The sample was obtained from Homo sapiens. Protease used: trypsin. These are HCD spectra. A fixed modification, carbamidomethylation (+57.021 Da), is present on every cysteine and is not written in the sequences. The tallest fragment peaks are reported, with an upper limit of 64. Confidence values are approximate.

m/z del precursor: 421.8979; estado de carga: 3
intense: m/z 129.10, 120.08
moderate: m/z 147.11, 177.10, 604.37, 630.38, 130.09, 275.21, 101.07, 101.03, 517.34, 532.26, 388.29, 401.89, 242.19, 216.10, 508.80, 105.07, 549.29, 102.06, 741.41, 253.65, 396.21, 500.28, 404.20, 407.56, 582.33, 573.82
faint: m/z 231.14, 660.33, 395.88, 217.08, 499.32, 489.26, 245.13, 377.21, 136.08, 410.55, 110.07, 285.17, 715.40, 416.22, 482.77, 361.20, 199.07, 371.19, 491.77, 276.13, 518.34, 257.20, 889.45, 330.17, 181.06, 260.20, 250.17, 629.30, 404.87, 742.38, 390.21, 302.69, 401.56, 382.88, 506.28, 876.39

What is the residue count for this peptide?
The peptide is 10 residues long.

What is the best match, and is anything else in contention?
(carb)-GFRQQSELKK
Match probability: 0.99
Alternatives: none

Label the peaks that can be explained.
y1: 147.11
y2: 275.21
y3: 388.29
y5: 604.37
y5(2+): 302.69
y8(2+): 508.80
y9(2+): 582.33
b1: 101.03
b3: 404.20
b4: 532.26
b5: 660.33
b7: 876.39
y1-H2O: 129.10
y1-NH3: 130.09
y2-H2O: 257.20
y4-H2O: 499.32
y4-H2O(2+): 250.17
y6-NH3: 715.40
y8-NH3(2+): 500.28
y9-NH3(2+): 573.82
parent-NH3(3+): 416.22
internal-SE-H2O: 199.07
internal-QS: 216.10
internal-SE: 217.08
internal-LK: 242.19
internal-RQ: 285.17
internal-SEL: 330.17
imm Q: 101.07
imm E: 102.06
imm F: 120.08

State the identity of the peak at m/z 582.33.
m/z: 582.33 | Ion: y9(2+) | Description: the last 9 residues (FRQQSELKK), charge 2+

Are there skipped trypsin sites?
Count: 2. Location: after R3 and K9.

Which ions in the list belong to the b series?
b1, b3, b4, b5 and b7.